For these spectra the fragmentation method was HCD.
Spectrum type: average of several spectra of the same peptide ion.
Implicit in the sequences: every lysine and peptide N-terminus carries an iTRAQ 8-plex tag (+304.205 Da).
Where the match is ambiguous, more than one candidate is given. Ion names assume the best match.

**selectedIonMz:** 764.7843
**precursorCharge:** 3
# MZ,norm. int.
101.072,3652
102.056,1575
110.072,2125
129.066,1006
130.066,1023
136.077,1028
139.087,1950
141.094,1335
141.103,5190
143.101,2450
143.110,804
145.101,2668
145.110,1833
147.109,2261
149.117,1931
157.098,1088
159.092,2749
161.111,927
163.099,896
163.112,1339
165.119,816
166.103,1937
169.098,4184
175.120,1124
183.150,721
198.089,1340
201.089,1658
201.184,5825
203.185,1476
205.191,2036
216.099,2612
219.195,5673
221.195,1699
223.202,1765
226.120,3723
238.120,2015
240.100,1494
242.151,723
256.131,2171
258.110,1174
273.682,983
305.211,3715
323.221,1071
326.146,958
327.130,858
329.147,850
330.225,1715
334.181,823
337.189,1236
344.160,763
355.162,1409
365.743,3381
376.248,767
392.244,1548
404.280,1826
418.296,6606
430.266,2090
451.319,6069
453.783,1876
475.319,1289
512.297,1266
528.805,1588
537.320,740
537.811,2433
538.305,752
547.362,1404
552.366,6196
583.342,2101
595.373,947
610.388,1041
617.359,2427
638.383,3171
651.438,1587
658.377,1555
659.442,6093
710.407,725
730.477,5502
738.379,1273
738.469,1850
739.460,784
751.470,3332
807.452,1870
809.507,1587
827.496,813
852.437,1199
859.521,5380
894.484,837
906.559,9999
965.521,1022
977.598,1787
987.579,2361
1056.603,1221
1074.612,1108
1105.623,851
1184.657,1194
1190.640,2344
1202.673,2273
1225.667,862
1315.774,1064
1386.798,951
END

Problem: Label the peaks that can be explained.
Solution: imm. Q = 101.072, imm. E = 102.056, int. PAS-H2O = 238.120, int. PAS = 256.131, intact tag = 305.211, int. QSQ-H2O = 326.146, int. AEQ = 329.147, int. QSQ = 344.160, b(1) = 418.296, y(1) = 451.319, y(6)++ = 453.783, y(2) = 552.366, y(3) = 651.438, b(3) = 659.442, b(4) = 730.477, y(4) = 738.469, y(4) M+1 = 739.460, y(5) = 809.507, b(5) = 859.521, y(6) = 906.559, y(7) = 977.598, b(6) = 987.579, b(7)-H2O = 1056.603, b(7) = 1074.612, b(8)-H2O = 1184.657, b(8) = 1202.673, b(10) = 1386.798

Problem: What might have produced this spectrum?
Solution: IQIAEQSQLAPASVTK, probability 0.99

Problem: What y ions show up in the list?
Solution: y1, y2, y3, y4, y5, y6 and y7.

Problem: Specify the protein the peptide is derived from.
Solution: DNA-binding transcriptional dual regulator NagC (nagC, P0AF20), residues 36 to 51.

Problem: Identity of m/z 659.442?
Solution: Peak m/z 659.442 -> b(3): the first 3 residues (IQI), charge 1+.